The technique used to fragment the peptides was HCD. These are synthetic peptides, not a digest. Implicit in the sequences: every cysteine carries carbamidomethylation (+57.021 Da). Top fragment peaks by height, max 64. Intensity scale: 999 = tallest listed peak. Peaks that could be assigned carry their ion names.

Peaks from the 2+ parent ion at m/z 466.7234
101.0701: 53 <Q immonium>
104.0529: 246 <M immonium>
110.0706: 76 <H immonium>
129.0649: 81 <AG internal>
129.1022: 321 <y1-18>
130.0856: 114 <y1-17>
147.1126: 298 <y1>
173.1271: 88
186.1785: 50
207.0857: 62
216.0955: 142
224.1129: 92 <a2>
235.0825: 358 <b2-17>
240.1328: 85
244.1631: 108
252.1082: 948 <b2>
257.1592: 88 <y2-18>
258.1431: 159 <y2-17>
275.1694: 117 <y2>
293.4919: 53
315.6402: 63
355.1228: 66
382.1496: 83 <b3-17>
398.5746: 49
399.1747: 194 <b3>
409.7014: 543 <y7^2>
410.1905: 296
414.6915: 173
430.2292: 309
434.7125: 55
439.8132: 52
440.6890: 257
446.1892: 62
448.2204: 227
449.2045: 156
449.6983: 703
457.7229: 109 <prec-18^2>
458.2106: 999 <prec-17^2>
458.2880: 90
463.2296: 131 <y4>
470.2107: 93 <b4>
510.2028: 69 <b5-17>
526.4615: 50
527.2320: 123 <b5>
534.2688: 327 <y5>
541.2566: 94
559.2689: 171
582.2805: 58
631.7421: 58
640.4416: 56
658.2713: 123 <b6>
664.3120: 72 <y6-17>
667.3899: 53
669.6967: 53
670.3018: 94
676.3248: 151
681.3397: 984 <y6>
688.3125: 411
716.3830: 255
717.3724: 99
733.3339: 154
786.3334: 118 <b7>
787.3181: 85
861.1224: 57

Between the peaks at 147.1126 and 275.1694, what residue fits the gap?
gap=128.0568; residue=glutamine (Q); residue mass=128.0586

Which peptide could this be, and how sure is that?
1) NHFAGMQK (0.99)

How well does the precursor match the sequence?
Computed m/z 466.7240, giving -1.3 ppm error.